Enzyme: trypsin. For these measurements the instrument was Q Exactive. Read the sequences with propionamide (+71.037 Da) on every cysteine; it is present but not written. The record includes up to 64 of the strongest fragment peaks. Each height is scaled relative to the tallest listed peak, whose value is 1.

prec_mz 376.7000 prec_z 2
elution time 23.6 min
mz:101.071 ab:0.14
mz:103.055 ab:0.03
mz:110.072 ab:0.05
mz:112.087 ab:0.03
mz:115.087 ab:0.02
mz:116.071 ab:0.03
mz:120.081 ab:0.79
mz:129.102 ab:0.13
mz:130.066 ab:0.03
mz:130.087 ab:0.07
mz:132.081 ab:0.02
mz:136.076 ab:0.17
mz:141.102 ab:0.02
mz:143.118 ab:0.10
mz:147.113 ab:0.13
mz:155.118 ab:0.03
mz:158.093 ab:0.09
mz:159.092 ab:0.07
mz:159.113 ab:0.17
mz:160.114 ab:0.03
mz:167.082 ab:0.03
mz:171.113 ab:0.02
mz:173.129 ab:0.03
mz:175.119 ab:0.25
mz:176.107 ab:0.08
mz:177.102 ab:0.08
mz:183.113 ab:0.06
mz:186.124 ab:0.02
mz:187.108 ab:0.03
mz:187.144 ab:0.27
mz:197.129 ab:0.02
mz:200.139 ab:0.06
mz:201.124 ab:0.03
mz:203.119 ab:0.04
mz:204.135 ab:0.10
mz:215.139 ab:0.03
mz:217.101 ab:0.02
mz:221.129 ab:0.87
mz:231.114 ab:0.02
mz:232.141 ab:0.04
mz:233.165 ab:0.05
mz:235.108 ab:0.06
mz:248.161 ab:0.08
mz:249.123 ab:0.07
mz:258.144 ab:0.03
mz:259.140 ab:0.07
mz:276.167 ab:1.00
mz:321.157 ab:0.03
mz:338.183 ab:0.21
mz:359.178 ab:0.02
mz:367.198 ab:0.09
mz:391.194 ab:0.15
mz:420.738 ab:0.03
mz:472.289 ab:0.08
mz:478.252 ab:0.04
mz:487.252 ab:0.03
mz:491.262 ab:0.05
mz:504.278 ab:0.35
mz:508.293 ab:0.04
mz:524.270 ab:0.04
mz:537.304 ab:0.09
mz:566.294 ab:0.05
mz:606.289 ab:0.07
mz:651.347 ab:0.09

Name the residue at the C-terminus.
K, that is, lysine.

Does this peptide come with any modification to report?
No, none.

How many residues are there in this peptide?
Peptide length = 7 residues.

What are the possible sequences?
1. TFGKGDK 0.95

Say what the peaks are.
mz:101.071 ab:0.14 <unknown>
mz:103.055 ab:0.03 <unknown>
mz:110.072 ab:0.05 <unknown>
mz:112.087 ab:0.03 <unknown>
mz:115.087 ab:0.02 <unknown>
mz:116.071 ab:0.03 <unknown>
mz:120.081 ab:0.79 <imm F>
mz:129.102 ab:0.13 <y1-H2O>
mz:130.066 ab:0.03 <unknown>
mz:130.087 ab:0.07 <y1-NH3>
mz:132.081 ab:0.02 <unknown>
mz:136.076 ab:0.17 <unknown>
mz:141.102 ab:0.02 <unknown>
mz:143.118 ab:0.10 <unknown>
mz:147.113 ab:0.13 <y1>
mz:155.118 ab:0.03 <unknown>
mz:158.093 ab:0.09 <unknown>
mz:159.092 ab:0.07 <unknown>
mz:159.113 ab:0.17 <unknown>
mz:160.114 ab:0.03 <unknown>
mz:167.082 ab:0.03 <unknown>
mz:171.113 ab:0.02 <unknown>
mz:173.129 ab:0.03 <unknown>
mz:175.119 ab:0.25 <unknown>
mz:176.107 ab:0.08 <unknown>
mz:177.102 ab:0.08 <unknown>
mz:183.113 ab:0.06 <unknown>
mz:186.124 ab:0.02 <unknown>
mz:187.108 ab:0.03 <unknown>
mz:187.144 ab:0.27 <unknown>
mz:197.129 ab:0.02 <unknown>
mz:200.139 ab:0.06 <unknown>
mz:201.124 ab:0.03 <unknown>
mz:203.119 ab:0.04 <unknown>
mz:204.135 ab:0.10 <unknown>
mz:215.139 ab:0.03 <unknown>
mz:217.101 ab:0.02 <unknown>
mz:221.129 ab:0.87 <a2>
mz:231.114 ab:0.02 <b2-H2O>
mz:232.141 ab:0.04 <unknown>
mz:233.165 ab:0.05 <unknown>
mz:235.108 ab:0.06 <unknown>
mz:248.161 ab:0.08 <unknown>
mz:249.123 ab:0.07 <b2>
mz:258.144 ab:0.03 <unknown>
mz:259.140 ab:0.07 <unknown>
mz:276.167 ab:1.00 <unknown>
mz:321.157 ab:0.03 <unknown>
mz:338.183 ab:0.21 <unknown>
mz:359.178 ab:0.02 <unknown>
mz:367.198 ab:0.09 <unknown>
mz:391.194 ab:0.15 <unknown>
mz:420.738 ab:0.03 <unknown>
mz:472.289 ab:0.08 <unknown>
mz:478.252 ab:0.04 <unknown>
mz:487.252 ab:0.03 <y5-NH3>
mz:491.262 ab:0.05 <b5>
mz:504.278 ab:0.35 <y5>
mz:508.293 ab:0.04 <unknown>
mz:524.270 ab:0.04 <unknown>
mz:537.304 ab:0.09 <unknown>
mz:566.294 ab:0.05 <unknown>
mz:606.289 ab:0.07 <b6>
mz:651.347 ab:0.09 <y6>

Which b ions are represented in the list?
b2, b5 and b6.